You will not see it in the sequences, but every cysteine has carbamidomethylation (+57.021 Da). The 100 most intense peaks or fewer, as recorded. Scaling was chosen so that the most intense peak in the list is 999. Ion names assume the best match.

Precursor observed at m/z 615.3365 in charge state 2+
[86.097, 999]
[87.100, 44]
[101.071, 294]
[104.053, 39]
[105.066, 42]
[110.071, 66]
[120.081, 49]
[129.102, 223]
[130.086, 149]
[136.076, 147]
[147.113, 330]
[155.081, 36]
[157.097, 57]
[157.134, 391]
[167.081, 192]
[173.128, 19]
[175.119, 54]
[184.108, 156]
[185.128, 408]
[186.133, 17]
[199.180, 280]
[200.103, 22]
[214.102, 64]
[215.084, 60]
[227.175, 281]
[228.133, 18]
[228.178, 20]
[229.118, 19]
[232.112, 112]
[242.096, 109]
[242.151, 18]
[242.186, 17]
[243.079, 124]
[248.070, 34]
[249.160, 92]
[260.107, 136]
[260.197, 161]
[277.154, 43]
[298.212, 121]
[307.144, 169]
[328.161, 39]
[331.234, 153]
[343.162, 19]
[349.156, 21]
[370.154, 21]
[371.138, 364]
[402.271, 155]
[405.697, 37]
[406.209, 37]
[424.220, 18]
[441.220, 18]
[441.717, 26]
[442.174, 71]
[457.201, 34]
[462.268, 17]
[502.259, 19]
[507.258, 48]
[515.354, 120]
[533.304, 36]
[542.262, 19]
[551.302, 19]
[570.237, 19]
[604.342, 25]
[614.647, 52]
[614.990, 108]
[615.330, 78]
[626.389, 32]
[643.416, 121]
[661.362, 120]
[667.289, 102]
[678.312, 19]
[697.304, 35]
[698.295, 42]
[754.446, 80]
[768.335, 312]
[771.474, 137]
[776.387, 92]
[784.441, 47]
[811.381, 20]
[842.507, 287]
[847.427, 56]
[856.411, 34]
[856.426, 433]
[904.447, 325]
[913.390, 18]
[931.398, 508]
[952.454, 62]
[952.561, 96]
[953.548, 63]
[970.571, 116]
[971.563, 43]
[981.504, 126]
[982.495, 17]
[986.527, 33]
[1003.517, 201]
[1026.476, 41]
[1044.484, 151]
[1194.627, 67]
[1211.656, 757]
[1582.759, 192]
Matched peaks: 86.097 = imm(L/I), 371.138 = b3-NH3, 147.113 = y1, 101.071 = a1, 842.507 = y8, 129.102 = y1-H2O, 260.197 = y2, 402.271 = y4, 331.234 = y3, 130.086 = y1-NH3, 771.474 = y7, 260.107 = b2, 243.079 = b2-NH3, 643.416 = y6, 515.354 = y5, 970.571 = y9, 232.112 = a2, 242.096 = b2-H2O, 754.446 = y7-NH3, 442.174 = b4-NH3, 953.548 = y9-NH3, 952.454 = b9-H2O, 87.100 = imm(L/I) 13C, 698.295 = b6-NH3, 104.053 = imm(M), 328.161 = internal QAQ, 697.304 = b6-H2O, 626.389 = y6-NH3, 370.154 = b3-H2O, 811.381 = b7-NH3, 570.237 = b5-NH3, 551.302 = y10²⁺, 242.186 = y2-H2O
Top hit: QMQAQQLAALK
Posterior probability: 99%
PTMs: none
Elemental formula: C52H92N16O16S
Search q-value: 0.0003
Protein match: ATP synthase F1 subunit epsilon (NEMVEDRAFT_v1g247074, A7SS84)
Protein positions: 69-79
Species: Nematostella vectensis
Measured neutral mass: 1228.658 Da
Stretches of unproven order: none

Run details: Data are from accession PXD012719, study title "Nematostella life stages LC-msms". Species sampled: Nematostella vectensis. The proteins underwent trypsin digestion. Measurements were performed with Q Exactive as the instrument. Fragment m/z values are singly charged equivalents where a charge could be assigned, and as recorded otherwise.